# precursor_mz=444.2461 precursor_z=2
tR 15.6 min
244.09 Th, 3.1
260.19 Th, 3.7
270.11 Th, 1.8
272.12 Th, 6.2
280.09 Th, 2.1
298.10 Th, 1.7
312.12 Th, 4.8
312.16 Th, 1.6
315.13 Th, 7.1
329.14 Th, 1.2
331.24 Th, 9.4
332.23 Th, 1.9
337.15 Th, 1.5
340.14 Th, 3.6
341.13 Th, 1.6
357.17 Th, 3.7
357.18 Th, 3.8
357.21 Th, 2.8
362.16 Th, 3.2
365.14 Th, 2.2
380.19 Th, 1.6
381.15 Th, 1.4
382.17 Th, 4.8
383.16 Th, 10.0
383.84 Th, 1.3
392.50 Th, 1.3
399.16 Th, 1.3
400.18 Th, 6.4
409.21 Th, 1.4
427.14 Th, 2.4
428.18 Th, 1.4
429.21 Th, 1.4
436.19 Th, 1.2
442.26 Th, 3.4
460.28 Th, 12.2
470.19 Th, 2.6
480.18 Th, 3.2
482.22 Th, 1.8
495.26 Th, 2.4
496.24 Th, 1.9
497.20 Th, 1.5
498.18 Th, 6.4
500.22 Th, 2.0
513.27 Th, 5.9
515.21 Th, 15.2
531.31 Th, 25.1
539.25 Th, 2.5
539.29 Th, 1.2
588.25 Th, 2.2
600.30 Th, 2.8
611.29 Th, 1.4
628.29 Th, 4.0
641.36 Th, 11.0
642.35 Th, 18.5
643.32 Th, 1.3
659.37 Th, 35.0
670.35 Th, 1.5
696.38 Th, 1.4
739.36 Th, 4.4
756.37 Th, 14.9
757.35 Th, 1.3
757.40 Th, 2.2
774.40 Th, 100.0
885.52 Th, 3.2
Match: IDQAEALK [99%]
Modifications: none
Formula: C38H66N10O14
Precursor error: +1.9 ppm
Matched intensity: 68%
Cleavages seen: 6 of 7
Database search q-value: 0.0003
Protein match: UPF0246 protein CCNA_03496 (CCNA_03496, B8H5B6)
Protein positions: 222-229
Organism: Caulobacter vibrioides
Marked peaks: y2 +LK 260.19; y3 +A 331.24; y4 +E 460.28; y5 +A 531.31; y6 +Q 659.37; y7 +D 774.40; b3 +IDQ 357.18; b6 +AEA 628.29; y4-H2O 442.26; y6-H2O 641.36; y6-NH3 642.35; y7-H2O 756.37; b5-H2O 539.25; a6 600.30; internal-DQ 244.09; internal-AEA 272.12; internal-DQA 315.13; internal-QAE 329.14; internal-QAEA 400.18

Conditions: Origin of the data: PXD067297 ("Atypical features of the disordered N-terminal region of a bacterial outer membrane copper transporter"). Organism: Caulobacter vibrioides NA1000. Sample details: strain: NA1000; medium: PYE. The protein sample was treated with trypsin for digestion. Tandem mass spectra were obtained on timsTOF Pro.